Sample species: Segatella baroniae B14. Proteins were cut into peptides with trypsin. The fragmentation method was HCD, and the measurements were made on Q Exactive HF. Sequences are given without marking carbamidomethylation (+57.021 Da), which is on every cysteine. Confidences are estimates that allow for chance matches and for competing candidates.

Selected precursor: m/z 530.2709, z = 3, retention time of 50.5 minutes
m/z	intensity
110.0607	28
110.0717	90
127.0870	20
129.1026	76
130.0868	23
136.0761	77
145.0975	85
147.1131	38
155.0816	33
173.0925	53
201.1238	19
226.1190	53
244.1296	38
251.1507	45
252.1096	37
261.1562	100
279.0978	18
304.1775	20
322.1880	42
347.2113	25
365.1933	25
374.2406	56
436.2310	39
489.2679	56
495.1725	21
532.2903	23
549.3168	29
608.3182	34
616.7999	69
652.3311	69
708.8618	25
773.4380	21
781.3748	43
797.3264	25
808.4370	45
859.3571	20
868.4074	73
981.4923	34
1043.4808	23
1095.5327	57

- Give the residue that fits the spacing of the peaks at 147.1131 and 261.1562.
  Observed 114.0431, residue mass 114.0429, matched to asparagine (N).

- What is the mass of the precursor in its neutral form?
  Evaluating 3 × (m/z − 1.00728) gives 1587.791 Da.

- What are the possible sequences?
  {"ATALHNLSEYDINK": "99%"}

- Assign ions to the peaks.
  immonium H (110.07); y1-H2O (129.10); y1-NH3 (130.09); immonium Y (136.08); a2 (145.10); y1 (147.11); b2-H2O (155.08); b2 (173.09); int LS (201.12); b3-H2O (226.12); b3 (244.13); int LH (251.15); int HN (252.11); y2 (261.16); int YD (279.10); int ALH (322.19); int LHN (365.19); y3 (374.24); int ALHN (436.23); y4 (489.27); int SEYD (495.17); b6 (608.32); y10 2+ (616.80); y5 (652.33); y12 2+ (708.86); y6 (781.37); b8 (808.44); y7 (868.41); y8 (981.49); y9 (1095.53)

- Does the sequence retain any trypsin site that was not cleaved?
  None were missed.